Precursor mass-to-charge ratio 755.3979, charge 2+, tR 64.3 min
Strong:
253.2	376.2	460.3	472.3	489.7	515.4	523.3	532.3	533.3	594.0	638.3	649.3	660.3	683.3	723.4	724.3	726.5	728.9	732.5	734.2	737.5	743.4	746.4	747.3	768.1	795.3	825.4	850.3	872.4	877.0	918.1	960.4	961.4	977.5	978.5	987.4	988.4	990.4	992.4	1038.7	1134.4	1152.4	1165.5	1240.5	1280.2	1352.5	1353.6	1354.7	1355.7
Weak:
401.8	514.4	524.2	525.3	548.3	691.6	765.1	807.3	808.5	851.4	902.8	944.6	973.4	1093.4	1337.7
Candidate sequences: {"LRFDQPDDFK(+229.16)": "99%"}
PTMs: a TMT 6/10/11-plex tag on K10; Chemical formula: C66[13C]4H105N16[15N]O20; Mass error: -0.9 ppm; Bonds covered: 7 of 9; Protein match: Basement membrane-specific heparan sulfate proteoglycan core protein (HSPG2, P98160); Protein positions: 542-551; Organism: Homo sapiens
Marked peaks:
376.2,y1
523.3,y2
638.3,y3
850.3,y5
978.5,y6
489.7,y6++
1093.4,y7
1240.5,y8
532.3,b4
660.3,b5
872.4,b7
987.4,b8
1134.4,b9
960.4,y6-H2O
961.4,y6-NH3
746.4,p-H2O++
524.2,y2 iso1
533.3,b4 iso1
851.4,y5 iso1
988.4,b8 iso1

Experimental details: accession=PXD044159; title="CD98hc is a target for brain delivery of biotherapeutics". The sample was taken from Homo sapiens. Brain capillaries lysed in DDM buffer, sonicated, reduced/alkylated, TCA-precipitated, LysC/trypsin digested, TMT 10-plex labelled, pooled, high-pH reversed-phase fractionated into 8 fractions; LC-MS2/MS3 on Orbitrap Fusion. Proteolysis: trypsin. The spectra come from Orbitrap Fusion, and fragmentation was by CID. Expect fragment mass errors of up to 0.5 m/z.